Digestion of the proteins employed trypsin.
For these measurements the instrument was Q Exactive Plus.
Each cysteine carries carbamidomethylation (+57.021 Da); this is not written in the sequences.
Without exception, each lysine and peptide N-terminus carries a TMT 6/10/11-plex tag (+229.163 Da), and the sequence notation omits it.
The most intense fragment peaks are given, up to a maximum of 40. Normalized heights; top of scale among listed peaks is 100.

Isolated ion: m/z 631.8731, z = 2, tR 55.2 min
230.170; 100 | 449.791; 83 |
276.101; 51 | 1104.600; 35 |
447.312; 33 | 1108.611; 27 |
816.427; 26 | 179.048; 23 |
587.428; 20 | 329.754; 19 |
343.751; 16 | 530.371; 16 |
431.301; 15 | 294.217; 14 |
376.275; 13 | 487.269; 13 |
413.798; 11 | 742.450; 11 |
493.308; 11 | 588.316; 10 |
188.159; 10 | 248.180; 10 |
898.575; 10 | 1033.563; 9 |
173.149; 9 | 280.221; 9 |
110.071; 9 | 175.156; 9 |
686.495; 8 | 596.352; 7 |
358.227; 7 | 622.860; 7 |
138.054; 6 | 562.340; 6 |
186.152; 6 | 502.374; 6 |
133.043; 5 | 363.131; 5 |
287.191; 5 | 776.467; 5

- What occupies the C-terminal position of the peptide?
  Alanine (A).

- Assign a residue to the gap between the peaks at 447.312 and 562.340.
  The gap amounts to 115.028; the matching residue is aspartate (D) at residue mass 115.027.

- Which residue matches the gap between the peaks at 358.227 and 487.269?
  Observed difference: 129.042. Matching residue: glutamate (E). Residue mass: 129.043.

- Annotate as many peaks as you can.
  [(447.312, "y2"), (562.340, "y3"), (776.467, "y5"), (287.191, "b1"), (358.227, "b2"), (487.269, "b3"), (588.316, "b4"), (816.427, "b6"), (622.860, "precursor-H2O(2+)"), (230.170, "cleaved tag")]

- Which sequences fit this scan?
  GAETIDKA
Probability correct: 99%

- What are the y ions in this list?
  y2, y3 and y5.

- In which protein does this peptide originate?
  BPI fold containing family A member 2 (BPIFA2, F7DU87), residues 43 to 50; number of other genes with the same peptide: 1.

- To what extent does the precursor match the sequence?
  Taking 631.8715 as the calculated m/z, the error equals +2.6 ppm.

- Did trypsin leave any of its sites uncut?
  Yes, 1: after K7.